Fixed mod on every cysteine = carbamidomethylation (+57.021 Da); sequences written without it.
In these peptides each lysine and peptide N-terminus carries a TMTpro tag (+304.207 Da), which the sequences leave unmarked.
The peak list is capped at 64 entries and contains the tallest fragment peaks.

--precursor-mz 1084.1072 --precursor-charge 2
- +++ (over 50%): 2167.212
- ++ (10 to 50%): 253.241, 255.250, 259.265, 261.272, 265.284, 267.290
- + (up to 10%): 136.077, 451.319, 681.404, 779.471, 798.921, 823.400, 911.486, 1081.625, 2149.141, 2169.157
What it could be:
1. FINNPLAQADWAAK (confidence 60%)
Labelled peaks: [(2167.212, "p"), (779.471, "y4"), (451.319, "y1")]

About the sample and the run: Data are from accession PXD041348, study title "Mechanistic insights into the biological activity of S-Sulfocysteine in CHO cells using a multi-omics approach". The sample under study is from Cricetulus griseus. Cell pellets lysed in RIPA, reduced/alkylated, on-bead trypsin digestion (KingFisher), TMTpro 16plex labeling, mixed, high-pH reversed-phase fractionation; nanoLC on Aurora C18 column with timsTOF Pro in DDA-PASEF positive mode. Sample conditions: run type: fraction series; strain: CHO-K1 GS; material: cells; extract: tryptic peptides, high pH reversed-phase fraction; fraction: fraction 4. Proteolytic enzyme: trypsin. Instrument = timsTOF Pro.